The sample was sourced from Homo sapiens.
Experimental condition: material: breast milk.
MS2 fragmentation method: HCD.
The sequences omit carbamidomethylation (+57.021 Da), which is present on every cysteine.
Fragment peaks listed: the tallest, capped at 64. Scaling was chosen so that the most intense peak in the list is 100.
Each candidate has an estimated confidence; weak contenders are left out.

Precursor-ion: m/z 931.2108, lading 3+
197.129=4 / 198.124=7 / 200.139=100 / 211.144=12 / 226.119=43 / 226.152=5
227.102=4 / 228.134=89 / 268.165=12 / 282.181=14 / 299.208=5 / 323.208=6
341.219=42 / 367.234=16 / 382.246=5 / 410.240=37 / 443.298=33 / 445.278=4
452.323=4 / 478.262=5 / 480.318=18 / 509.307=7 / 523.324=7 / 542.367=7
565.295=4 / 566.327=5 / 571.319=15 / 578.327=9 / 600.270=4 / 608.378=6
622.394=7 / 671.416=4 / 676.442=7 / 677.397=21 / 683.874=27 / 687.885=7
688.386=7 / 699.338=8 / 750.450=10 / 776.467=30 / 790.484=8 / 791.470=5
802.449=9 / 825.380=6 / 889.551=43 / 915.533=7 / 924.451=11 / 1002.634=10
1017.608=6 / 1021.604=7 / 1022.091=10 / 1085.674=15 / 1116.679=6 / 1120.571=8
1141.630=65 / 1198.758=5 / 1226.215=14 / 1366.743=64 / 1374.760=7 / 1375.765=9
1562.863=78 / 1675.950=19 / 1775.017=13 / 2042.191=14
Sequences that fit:
1. NILPLAQPAVVLPVPQPEIMEVPKAK (99%)
Modifications: none; Mass error: +0.9 ppm; Matched intensity: 76%; Organism: Homo sapiens
Annotated peaks: internal-PV = 197.129, internal-QP-CO = 198.124, a_2 = 200.139, internal-LP = 211.144, internal-QP = 226.119, internal-PE = 227.102, b_2 = 228.134, internal-PAV = 268.165, internal-PLA = 282.181, b_3-H2O = 323.208, b_3 = 341.219, internal-PAVV = 367.234, internal-PLAQ = 410.240, y_4 = 443.298, internal-PAVVL = 480.318, y_5 = 542.367, internal-PQPEI = 565.295, y_10²⁺ = 571.319, internal-PLAQPA = 578.327, internal-PEIME = 600.270, b_6 = 622.394, y_6 = 671.416, y_12²⁺ = 683.874, internal-PEIMEV = 699.338, b_7 = 750.450, y_7 = 802.449, y_8 = 915.533, b_10 = 1017.608, b_11 = 1116.679, y_10 = 1141.630, y_23²⁺ = 1226.215, y_12 = 1366.743, y_14 = 1562.863, y_15 = 1675.950, y_16 = 1775.017, y_19 = 2042.191